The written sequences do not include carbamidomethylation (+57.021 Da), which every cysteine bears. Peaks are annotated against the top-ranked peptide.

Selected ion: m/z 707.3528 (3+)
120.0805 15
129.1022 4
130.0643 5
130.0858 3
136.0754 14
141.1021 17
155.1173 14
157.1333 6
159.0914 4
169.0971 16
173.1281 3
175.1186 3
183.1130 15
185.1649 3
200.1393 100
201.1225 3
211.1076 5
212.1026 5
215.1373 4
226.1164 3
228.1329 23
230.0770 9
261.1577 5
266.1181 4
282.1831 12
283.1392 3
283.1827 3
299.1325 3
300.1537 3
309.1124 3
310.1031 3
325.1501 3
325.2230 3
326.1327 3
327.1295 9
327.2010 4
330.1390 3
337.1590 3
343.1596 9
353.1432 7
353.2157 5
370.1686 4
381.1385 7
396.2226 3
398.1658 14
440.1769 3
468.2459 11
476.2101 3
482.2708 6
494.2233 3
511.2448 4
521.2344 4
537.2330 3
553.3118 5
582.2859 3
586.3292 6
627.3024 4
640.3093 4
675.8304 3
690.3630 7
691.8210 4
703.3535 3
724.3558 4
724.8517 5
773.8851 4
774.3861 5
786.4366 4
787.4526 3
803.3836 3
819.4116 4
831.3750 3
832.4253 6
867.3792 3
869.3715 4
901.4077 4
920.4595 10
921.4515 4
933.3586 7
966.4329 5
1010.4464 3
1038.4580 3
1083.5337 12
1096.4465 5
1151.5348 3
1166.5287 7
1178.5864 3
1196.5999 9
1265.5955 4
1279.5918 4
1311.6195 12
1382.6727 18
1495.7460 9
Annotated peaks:
m/z 200.14: a2
m/z 228.13: b2
m/z 1382.67: y12
m/z 141.10: internal PA-CO
m/z 169.10: internal PA
m/z 136.08: imm(Y)
m/z 398.17: internal DNPA
m/z 1311.62: y11
m/z 282.18: internal PAL
m/z 1083.53: y9
m/z 468.25: internal PALAD
m/z 920.46: y8
m/z 1495.75: y13
m/z 343.16: b3
m/z 1196.60: y10
m/z 230.08: internal DN
m/z 327.13: internal DNP
m/z 690.36: y6
m/z 832.43: y15 2+
m/z 482.27: y4
m/z 212.10: internal NP
m/z 211.11: b2-NH3
m/z 353.22: internal PALA
m/z 553.31: y5
m/z 327.20: y3-H2O
m/z 819.41: y7
m/z 326.13: b3-NH3
m/z 325.15: b3-H2O
m/z 283.14: internal NPA
m/z 1178.59: y10-H2O
m/z 337.16: internal AHQ
m/z 537.23: b5-NH3
m/z 396.22: internal NPAL
m/z 300.15: internal LAD
m/z 440.18: b4-NH3
Rank 1: NIDNPALADIYTEHAHQVV (confidence 99%)
Modified residues: none; Calculated mass: 2119.0334 Da; Mass error: +1.5 ppm; Matched intensity: 59%; Cleavages seen: 13 of 18; Protein: WD repeat-containing protein 1 (WDR1, O75083); Residues: 44-62; Observed mass: 2119.037 Da; Termini: one end was not made by the enzyme; Stretches of unproven order: N1-I2, P5-A6, H16-V19

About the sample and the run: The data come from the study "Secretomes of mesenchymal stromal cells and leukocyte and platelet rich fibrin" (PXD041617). Sample origin: Homo sapiens. Recorded for this sample: material: L-PRF conditioned medium; extract: conditioned medium, 3 kDa ultrafiltration. The peptides come from proteins digested with trypsin. Run on LTQ Orbitrap Elite, fragmented with HCD.